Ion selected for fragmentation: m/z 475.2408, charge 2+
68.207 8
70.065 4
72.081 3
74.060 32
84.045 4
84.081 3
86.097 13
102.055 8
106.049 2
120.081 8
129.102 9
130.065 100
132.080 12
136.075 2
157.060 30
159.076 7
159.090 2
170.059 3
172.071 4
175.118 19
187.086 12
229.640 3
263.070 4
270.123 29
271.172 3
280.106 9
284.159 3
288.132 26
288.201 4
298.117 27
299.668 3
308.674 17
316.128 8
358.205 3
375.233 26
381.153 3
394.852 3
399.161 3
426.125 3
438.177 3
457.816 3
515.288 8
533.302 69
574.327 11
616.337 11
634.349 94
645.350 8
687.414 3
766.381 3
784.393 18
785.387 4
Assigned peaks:
ion	m/z
y1	175.118
y2	288.201
y3	375.233
y5	533.302
y6	634.349
b2	316.128
y2-NH3	271.172
y3-NH3	358.205
y4-H2O 2+	229.640
y5-H2O	515.288
y6-H2O	616.337
y6-H2O 2+	308.674
b2-H2O	298.117
b3-H2O	399.161
a1	102.055
a2	288.132
int. TG	159.076
Imm-T	74.060
Imm-E-H2O	84.045
Imm-L/I	86.097
Imm-W	159.090
Candidate peptides:
* EWTGTSIR | 99%
Modified residues: none | Formula: C41H64N12O14 | Theoretical neutral mass: 948.4665 Da | Mass error: +0.6 ppm | Bond coverage: 5 of 7 | Stretches of unproven order: E1-W2, G4-T5

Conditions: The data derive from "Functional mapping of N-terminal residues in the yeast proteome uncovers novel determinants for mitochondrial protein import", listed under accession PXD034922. Sample from Saccharomyces cerevisiae. Sample details: strain: BY4741; material: cells; genotype: MAK3-protein A tagged; treatment: bait Mak3p (NatC); extract: IgG affinity purification of translating ribosomes (sel-TRAP). The sample was digested using trypsin. Data were collected with HCD fragmentation on Q Exactive.